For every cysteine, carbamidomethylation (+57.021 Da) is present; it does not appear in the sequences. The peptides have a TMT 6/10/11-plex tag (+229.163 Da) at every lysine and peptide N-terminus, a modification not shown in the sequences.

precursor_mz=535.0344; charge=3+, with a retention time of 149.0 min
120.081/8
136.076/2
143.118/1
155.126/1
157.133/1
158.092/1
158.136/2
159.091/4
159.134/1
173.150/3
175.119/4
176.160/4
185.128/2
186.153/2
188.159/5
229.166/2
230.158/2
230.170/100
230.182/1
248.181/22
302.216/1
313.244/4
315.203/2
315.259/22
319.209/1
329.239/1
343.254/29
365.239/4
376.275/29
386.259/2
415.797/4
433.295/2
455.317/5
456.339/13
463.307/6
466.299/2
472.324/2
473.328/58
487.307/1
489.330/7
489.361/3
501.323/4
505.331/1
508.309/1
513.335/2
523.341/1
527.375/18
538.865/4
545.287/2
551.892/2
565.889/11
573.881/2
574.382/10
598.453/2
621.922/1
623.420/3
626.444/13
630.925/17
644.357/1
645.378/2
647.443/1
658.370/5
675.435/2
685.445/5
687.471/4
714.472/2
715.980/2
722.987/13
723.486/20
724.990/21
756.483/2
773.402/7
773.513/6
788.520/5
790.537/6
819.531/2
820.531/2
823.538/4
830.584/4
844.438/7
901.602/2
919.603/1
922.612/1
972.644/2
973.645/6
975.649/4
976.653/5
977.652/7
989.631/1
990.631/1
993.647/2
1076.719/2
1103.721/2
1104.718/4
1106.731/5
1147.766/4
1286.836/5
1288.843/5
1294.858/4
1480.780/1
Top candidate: IIAVFKPK
Chance of being right: 99%
Also possible: n/a
PTMs: only the fixed ones; Precursor error: -1.7 ppm; Share of listed intensity explained: 58%; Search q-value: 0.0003; Source protein: Phosphatidylinositol 4-kinase type 2-alpha (PI4K2A, Q9BTU6); Position in protein: 147-154; Organism: Homo sapiens
Marked peaks:
376.275  y1
473.328  y2
830.584  y3
415.797  y3^2
977.652  y4
489.330  y4^2
1076.719  y5
538.865  y5^2
1147.766  y6
574.382  y6^2
630.925  y7^2
343.254  b1
456.339  b2
527.375  b3
626.444  b4
773.513  b5
565.889  b6^2
455.317  y2-H2O
315.259  a1
598.453  a4
157.133  int. IA-CO
185.128  int. IA
505.331  int. FK
675.435  int. AVFK
120.081  F immonium
230.170  whole tag

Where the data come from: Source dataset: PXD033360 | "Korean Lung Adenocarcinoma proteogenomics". The sample under study is from Homo sapiens. Sample conditions: material: lung tissue; clinical group: never-smoker lung adenocarcinoma without EGFR or ALK alteration; extract: tryptic peptides, high-pH reversed-phase fraction, global proteome; fraction: 18. The proteins had been digested by trypsin. Recorded with HCD fragmentation (instrument: Q Exactive).